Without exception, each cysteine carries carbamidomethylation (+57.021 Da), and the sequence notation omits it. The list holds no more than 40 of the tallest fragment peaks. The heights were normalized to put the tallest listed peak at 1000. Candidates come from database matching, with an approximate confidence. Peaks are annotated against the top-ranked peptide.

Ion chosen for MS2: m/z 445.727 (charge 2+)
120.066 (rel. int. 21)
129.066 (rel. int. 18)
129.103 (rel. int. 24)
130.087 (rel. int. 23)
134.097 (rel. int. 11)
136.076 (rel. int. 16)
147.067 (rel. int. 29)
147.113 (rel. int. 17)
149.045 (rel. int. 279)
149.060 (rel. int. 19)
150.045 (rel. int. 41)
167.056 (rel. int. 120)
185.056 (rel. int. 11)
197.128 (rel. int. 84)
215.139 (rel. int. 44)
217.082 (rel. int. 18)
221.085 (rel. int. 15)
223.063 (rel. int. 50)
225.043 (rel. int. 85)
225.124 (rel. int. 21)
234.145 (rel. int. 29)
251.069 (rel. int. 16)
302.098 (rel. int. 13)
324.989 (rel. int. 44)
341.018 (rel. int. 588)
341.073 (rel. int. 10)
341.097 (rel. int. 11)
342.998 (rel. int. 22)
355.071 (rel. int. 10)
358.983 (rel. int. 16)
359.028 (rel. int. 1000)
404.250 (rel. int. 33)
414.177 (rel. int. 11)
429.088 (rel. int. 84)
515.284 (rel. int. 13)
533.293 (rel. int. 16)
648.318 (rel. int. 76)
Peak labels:
  147.113 y1+ +K
  234.145 y2+ +S
  404.250 y4+ +GL
  533.293 y5+ +E
  648.318 y6+ +D
  129.103 y1-H2O+
  130.087 y1-NH3+
  515.284 y5-H2O+
  225.124 b2-H2O+
  215.139 a2+
Shortlist:
1. EIDEGLSK - very likely, 90%
Calculated monoisotopic mass: 889.4393 Da
Backbone bonds with an ion: 5 of 7
Measured neutral mass: 889.439 Da
Residues whose order the peaks leave open: E1-I2, G5-L6

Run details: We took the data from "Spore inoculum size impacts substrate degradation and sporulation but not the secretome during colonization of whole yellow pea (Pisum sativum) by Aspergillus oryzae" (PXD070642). The study covers Lathyrus oleraceus and Aspergillus oryzae RIB40. Aqueous extracts of colonized peas; SDC lysis, TCEP/CAA reduction-alkylation, Lys-C/trypsin digestion, C18 cleanup; nanoLC C18 85 min gradient, Orbitrap Exploris 480 DDA HCD, technical triplicates. Conditions of this sample: material: aqueous extract of colonized pea; time: 7 days; medium: whole yellow pea (solid-state fermentation). Enzymatic digestion was performed using trypsin. The instrument was Orbitrap Exploris 480.